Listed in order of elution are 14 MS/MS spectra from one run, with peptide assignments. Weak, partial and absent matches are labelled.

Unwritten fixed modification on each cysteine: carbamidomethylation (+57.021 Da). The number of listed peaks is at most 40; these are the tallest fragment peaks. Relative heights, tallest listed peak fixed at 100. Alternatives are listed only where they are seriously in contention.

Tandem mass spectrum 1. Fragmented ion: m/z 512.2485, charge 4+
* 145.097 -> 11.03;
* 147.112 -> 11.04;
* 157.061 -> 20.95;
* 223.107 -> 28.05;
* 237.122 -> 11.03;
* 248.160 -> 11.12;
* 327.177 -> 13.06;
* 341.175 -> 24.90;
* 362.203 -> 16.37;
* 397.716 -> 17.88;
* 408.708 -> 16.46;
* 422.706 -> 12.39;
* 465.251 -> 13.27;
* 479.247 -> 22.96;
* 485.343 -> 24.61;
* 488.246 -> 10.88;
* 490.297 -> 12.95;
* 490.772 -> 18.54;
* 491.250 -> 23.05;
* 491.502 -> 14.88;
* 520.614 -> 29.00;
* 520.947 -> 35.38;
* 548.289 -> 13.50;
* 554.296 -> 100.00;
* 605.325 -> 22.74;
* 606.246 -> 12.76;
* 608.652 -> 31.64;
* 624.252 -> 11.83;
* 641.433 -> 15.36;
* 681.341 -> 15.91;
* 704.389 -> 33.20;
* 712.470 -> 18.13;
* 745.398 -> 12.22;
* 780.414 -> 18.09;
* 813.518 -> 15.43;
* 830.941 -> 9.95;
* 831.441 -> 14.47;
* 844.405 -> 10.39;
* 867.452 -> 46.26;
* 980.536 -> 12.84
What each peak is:
147.112	y1
341.175	y5(2+)
491.250	y8(2+)
681.341	y5
867.452	y7
Candidates: {"VEDAYILTCNVSLEYEK": 0.90}
Chemical formula: C90H140N20O32S | Explained intensity: 15% | From protein: T-complex protein 1 subunit zeta (CCT6A, P40227) | Taxon: Homo sapiens | Measured neutral mass: 2044.965 Da

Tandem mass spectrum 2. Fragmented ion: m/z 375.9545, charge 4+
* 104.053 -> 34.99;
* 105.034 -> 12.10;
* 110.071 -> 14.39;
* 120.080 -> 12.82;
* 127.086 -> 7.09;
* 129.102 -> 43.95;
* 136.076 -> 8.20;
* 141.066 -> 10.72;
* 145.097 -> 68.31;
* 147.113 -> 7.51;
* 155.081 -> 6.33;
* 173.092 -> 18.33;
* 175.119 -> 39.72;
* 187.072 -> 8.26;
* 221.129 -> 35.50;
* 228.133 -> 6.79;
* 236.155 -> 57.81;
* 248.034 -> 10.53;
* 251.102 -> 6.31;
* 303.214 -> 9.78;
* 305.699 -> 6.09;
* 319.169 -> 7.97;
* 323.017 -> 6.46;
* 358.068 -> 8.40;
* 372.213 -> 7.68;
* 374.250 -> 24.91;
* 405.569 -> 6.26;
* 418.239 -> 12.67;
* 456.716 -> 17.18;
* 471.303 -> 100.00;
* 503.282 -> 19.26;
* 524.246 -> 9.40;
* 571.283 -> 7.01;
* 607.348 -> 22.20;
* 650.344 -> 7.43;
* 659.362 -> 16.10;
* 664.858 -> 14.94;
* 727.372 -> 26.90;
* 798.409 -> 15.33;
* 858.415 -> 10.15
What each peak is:
129.102	y1-H2O
147.113	y1
503.282	y4
858.415	y7
Candidates: {"KEKEKEEPLNEK": 0.35, "another sequence or form": 0.65}
Measured neutral mass: 1499.789 Da

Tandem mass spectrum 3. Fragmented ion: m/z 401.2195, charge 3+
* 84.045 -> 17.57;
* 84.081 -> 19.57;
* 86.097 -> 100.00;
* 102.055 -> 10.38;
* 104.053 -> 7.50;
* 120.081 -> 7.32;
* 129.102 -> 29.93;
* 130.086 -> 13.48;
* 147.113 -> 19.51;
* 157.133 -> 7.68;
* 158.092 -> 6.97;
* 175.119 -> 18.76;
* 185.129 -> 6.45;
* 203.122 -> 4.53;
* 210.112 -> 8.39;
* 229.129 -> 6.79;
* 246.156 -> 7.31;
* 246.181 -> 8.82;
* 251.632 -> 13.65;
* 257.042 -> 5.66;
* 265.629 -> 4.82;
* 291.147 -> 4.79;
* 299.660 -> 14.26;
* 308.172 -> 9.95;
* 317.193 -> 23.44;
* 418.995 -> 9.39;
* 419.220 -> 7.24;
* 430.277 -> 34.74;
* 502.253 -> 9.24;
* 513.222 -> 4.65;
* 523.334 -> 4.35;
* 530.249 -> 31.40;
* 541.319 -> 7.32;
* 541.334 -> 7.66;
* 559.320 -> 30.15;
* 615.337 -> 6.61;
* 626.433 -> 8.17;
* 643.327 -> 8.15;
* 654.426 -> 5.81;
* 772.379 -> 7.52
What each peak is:
84.045	imm E-H2O
86.097	imm L/I
102.055	imm E
104.053	imm M
157.133	int(LA-CO)
158.092	y1-NH3
175.119	y1
185.129	int(LA)
229.129	y2-NH3
246.156	y2
265.629	b4(2+)
317.193	y3
430.277	y4
502.253	a4
513.222	b4-NH3
530.249	b4
559.320	y5
615.337	a5
643.327	b5
772.379	b6
Candidates: {"MRNQLELAAR": 0.99}
Chemical formula: C49H88N18O15S | Explained intensity: 63% | From protein: Mitochondrial inner membrane protein OXA1L (OXA1L, Q15070) | Taxon: Homo sapiens | Measured neutral mass: 1200.637 Da

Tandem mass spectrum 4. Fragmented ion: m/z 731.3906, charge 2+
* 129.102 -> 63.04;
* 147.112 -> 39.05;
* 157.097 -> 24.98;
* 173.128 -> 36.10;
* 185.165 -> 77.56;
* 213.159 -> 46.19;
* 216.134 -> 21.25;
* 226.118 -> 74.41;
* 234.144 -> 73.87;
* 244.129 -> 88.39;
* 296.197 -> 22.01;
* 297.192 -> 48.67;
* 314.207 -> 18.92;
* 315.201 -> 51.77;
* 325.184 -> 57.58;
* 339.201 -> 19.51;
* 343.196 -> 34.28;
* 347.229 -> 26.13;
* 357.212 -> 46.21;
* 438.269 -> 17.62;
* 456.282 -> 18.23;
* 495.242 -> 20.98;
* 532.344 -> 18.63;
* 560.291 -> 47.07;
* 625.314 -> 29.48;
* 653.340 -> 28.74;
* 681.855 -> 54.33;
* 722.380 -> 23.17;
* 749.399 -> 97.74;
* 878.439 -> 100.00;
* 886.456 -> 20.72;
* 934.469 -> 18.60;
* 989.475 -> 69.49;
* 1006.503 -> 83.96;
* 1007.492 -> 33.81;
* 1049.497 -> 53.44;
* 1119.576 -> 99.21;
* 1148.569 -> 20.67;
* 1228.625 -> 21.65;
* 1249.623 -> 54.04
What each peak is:
129.102	a2
147.112	y1
157.097	b2
185.165	int(VL-CO)
213.159	int(VL)
216.134	a3
226.118	b3-H2O
234.144	y2
244.129	b3
315.201	a4
325.184	b4-H2O
343.196	b4
347.229	y3
357.212	int(GSVL)
438.269	b5-H2O
456.282	b5
495.242	y9-NH3(2+)
532.344	y5
560.291	y10(2+)
653.340	y12(2+)
681.855	y13(2+)
722.380	parent-H2O(2+)
749.399	y7
878.439	y8
989.475	y9-NH3
1006.503	y9
1119.576	y10
1228.625	b12
Candidates: {"VGSVLQEGCGKISK": 0.99}
Chemical formula: C61H108N18O21S | Explained intensity: 79% | From protein: Succinate dehydrogenase [ubiquinone] flavoprotein subunit, mitochondrial (SDHA, P31040) | Taxon: Homo sapiens | Measured neutral mass: 1460.767 Da

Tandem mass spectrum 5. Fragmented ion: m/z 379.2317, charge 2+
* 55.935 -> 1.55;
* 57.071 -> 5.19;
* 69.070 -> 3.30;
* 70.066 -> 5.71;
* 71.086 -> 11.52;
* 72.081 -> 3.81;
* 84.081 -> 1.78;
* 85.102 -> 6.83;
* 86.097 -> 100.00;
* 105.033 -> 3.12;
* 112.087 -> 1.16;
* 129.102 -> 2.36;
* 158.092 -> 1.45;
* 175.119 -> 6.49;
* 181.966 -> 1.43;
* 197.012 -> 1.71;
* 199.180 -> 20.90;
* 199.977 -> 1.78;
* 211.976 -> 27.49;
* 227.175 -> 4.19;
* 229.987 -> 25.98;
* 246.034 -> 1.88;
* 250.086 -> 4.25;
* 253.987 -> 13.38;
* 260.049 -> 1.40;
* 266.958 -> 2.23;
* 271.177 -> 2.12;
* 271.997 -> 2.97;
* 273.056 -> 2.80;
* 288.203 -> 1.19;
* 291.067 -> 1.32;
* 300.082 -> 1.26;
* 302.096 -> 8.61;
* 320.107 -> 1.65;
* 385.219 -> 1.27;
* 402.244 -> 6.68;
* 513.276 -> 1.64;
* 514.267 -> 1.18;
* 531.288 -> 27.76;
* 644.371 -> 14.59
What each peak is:
86.097	imm L/I
112.087	imm R-NH3
158.092	y1-NH3
175.119	y1
199.180	a2
227.175	b2
271.177	y2-NH3
288.203	y2
385.219	y3-H2O
513.276	y5-H2O
531.288	y5
644.371	y6
Candidates: {"ILGADLR": 0.35, "IIGADLR": 0.35, "another sequence or form": 0.30}
Measured neutral mass: 756.449 Da

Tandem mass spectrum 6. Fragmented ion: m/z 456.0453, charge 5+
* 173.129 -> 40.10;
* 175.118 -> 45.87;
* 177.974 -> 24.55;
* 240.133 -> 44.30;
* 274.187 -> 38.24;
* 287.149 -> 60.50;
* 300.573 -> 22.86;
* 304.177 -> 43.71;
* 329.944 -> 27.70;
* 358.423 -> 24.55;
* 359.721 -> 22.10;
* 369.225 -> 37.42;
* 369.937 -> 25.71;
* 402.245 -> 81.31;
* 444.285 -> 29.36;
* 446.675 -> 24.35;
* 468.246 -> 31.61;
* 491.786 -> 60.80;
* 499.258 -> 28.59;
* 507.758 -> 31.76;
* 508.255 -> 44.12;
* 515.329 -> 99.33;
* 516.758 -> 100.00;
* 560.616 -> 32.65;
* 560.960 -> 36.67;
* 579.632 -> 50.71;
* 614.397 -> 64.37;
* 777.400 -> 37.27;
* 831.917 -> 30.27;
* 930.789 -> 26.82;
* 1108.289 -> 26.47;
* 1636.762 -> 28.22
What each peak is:
175.118	y1
274.187	y2
287.149	b2-NH3
304.177	b2
402.245	y3
491.786	y8-H2O(2+)
507.758	b9-H2O(2+)
515.329	y4
516.758	b9(2+)
614.397	y5
831.917	b14(2+)
Candidates: {"FRPEETKSGPFEEKVIQVR": 0.90}
Chemical formula: C102H162N28O31 | Explained intensity: 50% | From protein: Large ribosomal subunit protein uL2m (MRPL2, Q5T653) | Taxon: Homo sapiens | Measured neutral mass: 2275.190 Da

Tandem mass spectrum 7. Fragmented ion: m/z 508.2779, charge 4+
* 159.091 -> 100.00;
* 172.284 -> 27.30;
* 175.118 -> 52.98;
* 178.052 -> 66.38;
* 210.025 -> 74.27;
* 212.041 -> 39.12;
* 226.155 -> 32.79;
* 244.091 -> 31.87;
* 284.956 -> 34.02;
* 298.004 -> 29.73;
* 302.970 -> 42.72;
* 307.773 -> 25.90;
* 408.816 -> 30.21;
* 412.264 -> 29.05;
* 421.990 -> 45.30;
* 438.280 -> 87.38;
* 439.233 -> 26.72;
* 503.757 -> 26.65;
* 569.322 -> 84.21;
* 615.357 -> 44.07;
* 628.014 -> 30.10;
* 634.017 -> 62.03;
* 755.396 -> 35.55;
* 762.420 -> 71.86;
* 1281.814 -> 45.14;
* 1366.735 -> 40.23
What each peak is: none
Candidates: unknown
Measured neutral mass: 2029.082 Da

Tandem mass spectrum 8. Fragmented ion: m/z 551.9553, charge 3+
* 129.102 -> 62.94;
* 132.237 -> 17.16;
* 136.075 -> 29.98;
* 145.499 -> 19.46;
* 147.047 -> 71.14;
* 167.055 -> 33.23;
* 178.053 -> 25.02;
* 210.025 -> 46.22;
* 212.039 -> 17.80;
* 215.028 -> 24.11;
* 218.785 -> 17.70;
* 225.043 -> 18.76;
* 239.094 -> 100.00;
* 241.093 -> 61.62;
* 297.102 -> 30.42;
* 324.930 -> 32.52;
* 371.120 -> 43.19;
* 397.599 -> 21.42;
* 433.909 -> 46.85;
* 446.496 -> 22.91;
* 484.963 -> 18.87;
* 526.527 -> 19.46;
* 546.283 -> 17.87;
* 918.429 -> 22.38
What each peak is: none
Candidates: not identified
Measured neutral mass: 1652.844 Da

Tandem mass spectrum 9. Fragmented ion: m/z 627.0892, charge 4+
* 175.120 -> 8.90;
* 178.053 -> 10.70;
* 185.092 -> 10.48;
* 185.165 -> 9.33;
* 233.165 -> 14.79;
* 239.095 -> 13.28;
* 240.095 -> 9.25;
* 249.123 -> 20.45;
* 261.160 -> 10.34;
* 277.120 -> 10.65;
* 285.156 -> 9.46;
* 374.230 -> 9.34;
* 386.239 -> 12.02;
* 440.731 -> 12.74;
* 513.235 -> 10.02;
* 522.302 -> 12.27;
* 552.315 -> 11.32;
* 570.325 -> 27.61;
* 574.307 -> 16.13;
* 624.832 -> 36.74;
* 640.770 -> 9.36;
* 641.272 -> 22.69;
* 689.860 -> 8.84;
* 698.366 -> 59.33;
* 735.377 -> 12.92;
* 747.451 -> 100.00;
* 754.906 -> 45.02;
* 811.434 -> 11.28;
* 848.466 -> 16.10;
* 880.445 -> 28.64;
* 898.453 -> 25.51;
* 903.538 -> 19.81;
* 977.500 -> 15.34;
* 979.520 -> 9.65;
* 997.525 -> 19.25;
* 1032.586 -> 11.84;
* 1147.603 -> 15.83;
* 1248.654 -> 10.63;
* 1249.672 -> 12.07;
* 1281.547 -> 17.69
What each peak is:
175.120	y1
185.092	int(SP)
233.165	int(LF-CO)
249.123	int(FT)
261.160	int(LF)
374.230	y6(2+)
386.239	b4
440.731	b10-H2O(2+)
522.302	y4
552.315	b6-H2O
570.325	b6
574.307	y10(2+)
624.832	y11(2+)
689.860	y12-NH3(2+)
698.366	y12(2+)
747.451	y6
754.906	y13(2+)
811.434	b9
880.445	b10-H2O
898.453	b10
903.538	y8
979.520	b11-H2O
997.525	b11
1032.586	y9
1147.603	y10
1248.654	y11
Candidates: {"KVASPSPSGSVLFTDEGVPKFLSR": 0.99}
Chemical formula: C113H181N29O35 | Explained intensity: 76% | From protein: Isoform 2 of NADH dehydrogenase [ubiquinone] flavoprotein 3, mitochondrial (NDUFV3, P56181-2) | Taxon: Homo sapiens | Measured neutral mass: 2504.328 Da

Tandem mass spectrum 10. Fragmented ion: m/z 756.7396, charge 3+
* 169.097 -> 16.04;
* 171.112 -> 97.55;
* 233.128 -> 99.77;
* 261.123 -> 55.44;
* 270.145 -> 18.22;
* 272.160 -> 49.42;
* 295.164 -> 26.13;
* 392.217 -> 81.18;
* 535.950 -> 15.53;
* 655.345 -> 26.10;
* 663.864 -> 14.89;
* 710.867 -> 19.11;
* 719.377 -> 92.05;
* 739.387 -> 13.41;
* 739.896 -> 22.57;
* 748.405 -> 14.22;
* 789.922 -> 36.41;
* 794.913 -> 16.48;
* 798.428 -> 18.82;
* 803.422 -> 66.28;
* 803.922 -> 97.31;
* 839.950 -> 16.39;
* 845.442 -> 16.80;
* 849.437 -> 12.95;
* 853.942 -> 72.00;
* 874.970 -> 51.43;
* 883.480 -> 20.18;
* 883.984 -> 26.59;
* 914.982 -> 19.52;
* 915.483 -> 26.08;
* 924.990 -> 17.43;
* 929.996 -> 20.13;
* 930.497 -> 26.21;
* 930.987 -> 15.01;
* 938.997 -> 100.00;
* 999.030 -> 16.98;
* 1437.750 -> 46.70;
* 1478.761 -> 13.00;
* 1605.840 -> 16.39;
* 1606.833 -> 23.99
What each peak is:
171.112	b2
270.145	int(TPA)
272.160	b3
295.164	y2
392.217	y3
874.970	b16(2+)
914.982	y15(2+)
915.483	y15(2+) M+1
929.996	b17-H2O(2+)
930.497	b17-H2O(2+) M+1
938.997	b17(2+)
999.030	y17(2+)
Candidates: {"AVTPAPPIKRWELSSDQPYL": 0.90}
Chemical formula: C105H162N26O30 | Explained intensity: 37% | From protein: NADH dehydrogenase [ubiquinone] 1 alpha subcomplex subunit 7 (NDUFA7, O95182) | Taxon: Homo sapiens | Measured neutral mass: 2267.197 Da

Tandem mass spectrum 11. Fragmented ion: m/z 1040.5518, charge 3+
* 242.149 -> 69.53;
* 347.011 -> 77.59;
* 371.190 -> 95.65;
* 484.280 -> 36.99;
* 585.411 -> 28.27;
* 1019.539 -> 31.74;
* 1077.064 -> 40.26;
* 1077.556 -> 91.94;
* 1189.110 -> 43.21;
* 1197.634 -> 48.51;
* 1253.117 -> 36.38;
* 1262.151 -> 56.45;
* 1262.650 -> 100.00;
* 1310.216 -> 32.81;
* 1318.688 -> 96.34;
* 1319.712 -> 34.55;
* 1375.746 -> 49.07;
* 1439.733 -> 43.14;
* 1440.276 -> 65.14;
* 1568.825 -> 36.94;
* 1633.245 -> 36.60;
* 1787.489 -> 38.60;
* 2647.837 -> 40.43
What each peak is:
242.149	b2
371.190	b3
484.280	b4
1019.539	y17(2+)
1077.064	y18(2+)
1189.110	y20-NH3(2+)
1197.634	y20(2+)
1262.151	y21(2+)
1262.650	y21(2+) M+1
1318.688	y22(2+)
1439.733	y24(2+)
Candidates: {"IQEIIEQLDVTTSEYEKEKLNERLAK": 0.90}
Chemical formula: C136H227N35O48 | Explained intensity: 54% | From protein: 60 kDa heat shock protein, mitochondrial (HSPD1, P10809) | Taxon: Homo sapiens | Measured neutral mass: 3118.634 Da

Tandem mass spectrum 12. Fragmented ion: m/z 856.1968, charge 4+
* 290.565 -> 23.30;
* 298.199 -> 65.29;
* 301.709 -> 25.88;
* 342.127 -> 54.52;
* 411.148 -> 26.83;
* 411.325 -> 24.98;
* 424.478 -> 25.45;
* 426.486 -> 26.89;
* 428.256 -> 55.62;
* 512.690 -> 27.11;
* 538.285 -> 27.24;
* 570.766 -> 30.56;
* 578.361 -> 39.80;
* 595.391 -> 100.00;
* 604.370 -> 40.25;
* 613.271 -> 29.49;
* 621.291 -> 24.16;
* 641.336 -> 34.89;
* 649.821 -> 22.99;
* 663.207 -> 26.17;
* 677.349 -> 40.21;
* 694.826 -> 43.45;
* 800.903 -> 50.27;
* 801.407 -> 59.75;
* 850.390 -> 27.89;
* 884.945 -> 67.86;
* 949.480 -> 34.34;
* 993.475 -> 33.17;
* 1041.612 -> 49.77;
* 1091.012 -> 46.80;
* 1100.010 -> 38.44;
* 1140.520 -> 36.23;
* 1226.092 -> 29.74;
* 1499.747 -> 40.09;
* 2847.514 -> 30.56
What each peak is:
298.199	y5(2+)
342.127	int(PED)
428.256	y7(2+)
578.361	y5-NH3
595.391	y5
800.903	b14(2+)
801.407	b14(2+) M+1
884.945	b16(2+)
1041.612	y9
1226.092	b23-NH3(2+)
1499.747	b13
Candidates: {"LVPKHEEEAFTAFTPAPEDSLASVPYPPLLR": 0.60, "another sequence or form": 0.40}
Measured neutral mass: 3420.758 Da

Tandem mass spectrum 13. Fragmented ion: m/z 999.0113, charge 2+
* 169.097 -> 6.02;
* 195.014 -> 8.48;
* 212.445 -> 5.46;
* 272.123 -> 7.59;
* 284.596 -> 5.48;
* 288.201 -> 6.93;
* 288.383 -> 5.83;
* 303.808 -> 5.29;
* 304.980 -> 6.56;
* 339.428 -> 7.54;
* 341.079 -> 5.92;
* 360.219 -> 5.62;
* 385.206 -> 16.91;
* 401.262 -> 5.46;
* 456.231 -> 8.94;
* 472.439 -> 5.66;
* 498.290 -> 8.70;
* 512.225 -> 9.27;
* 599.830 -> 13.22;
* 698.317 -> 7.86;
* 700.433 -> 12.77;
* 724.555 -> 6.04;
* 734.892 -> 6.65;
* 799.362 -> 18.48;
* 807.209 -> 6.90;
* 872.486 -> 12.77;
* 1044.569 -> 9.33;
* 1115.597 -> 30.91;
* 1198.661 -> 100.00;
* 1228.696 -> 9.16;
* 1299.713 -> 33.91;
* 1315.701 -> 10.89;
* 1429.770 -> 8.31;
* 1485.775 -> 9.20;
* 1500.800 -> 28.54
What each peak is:
169.097	int(PA)
498.290	int(PSLLS)
512.225	b5
599.830	y11(2+)
698.317	b6
734.892	y13-NH3(2+)
799.362	b7
1044.569	y9
1198.661	y11
1299.713	y12
1485.775	y13
Candidates: {"LDDPAWTPGPSLLSLQMR": 0.60, "another sequence or form": 0.40}
Measured neutral mass: 1996.008 Da

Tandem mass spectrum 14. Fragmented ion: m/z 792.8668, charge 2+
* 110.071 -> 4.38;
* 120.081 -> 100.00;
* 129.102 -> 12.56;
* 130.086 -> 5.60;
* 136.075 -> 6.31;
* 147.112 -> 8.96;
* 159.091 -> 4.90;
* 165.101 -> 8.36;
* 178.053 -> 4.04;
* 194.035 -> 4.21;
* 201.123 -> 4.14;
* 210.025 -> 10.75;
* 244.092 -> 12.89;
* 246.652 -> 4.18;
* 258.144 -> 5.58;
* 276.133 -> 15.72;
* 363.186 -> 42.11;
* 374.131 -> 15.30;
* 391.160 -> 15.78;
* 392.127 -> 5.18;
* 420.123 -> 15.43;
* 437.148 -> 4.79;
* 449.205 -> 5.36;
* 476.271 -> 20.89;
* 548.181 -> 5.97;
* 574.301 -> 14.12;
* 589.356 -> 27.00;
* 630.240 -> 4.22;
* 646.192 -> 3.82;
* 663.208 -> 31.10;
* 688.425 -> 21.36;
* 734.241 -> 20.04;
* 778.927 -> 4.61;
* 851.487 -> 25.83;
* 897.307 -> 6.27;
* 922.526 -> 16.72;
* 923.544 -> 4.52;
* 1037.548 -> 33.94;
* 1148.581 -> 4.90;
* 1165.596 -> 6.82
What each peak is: none
Candidates: no peptide assigned
Measured neutral mass: 1583.719 Da

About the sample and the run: Species in the dataset: Homo sapiens and Mus musculus. Proteolysis: trypsin. The experiment used Q Exactive as its mass spectrometer.